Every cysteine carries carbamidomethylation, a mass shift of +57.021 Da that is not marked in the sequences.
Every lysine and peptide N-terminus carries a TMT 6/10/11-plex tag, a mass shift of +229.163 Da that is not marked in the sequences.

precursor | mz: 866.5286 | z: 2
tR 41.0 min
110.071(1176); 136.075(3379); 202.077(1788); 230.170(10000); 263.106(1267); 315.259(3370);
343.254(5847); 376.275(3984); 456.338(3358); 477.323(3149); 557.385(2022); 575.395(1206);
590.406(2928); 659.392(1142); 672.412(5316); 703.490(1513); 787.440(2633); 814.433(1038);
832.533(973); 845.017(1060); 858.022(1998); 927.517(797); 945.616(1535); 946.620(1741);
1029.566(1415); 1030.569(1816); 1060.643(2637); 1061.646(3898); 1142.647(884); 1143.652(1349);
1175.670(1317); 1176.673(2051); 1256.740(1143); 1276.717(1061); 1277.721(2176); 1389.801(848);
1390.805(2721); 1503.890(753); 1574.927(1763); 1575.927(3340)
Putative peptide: ILTN[Deamidated]DIEILTK, 0.99
Error: -0.5 ppm; Intensity explained: 65%; Bonds covered: 10 of 10; Precursor neutral mass: 1731.043 Da
Interpreted peaks:
110.071(1176) = none; 136.075(3379) = none; 202.077(1788) = none; 230.170(10000) = tag ion; 263.106(1267) = none; 315.259(3370) = a1;
343.254(5847) = b1; 376.275(3984) = y1; 456.338(3358) = b2; 477.323(3149) = y2; 557.385(2022) = b3; 575.395(1206) = none;
590.406(2928) = y3; 659.392(1142) = none; 672.412(5316) = b4; 703.490(1513) = y4; 787.440(2633) = b5; 814.433(1038) = none;
832.533(973) = y5; 845.017(1060) = none; 858.022(1998) = p-NH3^2; 927.517(797) = none; 945.616(1535) = y6; 946.620(1741) = y6 13C;
1029.566(1415) = b7; 1030.569(1816) = b7 13C; 1060.643(2637) = y7; 1061.646(3898) = none; 1142.647(884) = b8; 1143.652(1349) = none;
1175.670(1317) = y8; 1176.673(2051) = none; 1256.740(1143) = none; 1276.717(1061) = y9; 1277.721(2176) = none; 1389.801(848) = y10;
1390.805(2721) = none; 1503.890(753) = none; 1574.927(1763) = none; 1575.927(3340) = none

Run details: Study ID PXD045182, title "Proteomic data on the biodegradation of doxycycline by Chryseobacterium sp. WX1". In terms of species, the sample is from Chryseobacterium sp. P567. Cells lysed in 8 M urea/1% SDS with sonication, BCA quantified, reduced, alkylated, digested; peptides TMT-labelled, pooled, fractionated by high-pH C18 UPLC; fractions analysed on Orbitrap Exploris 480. Sample details: strain: WX1; material: cells; time: 24 h; medium: doxycycline degradation medium. The digestion used trypsin. Instrument: Orbitrap Exploris 480 (fragmentation by HCD).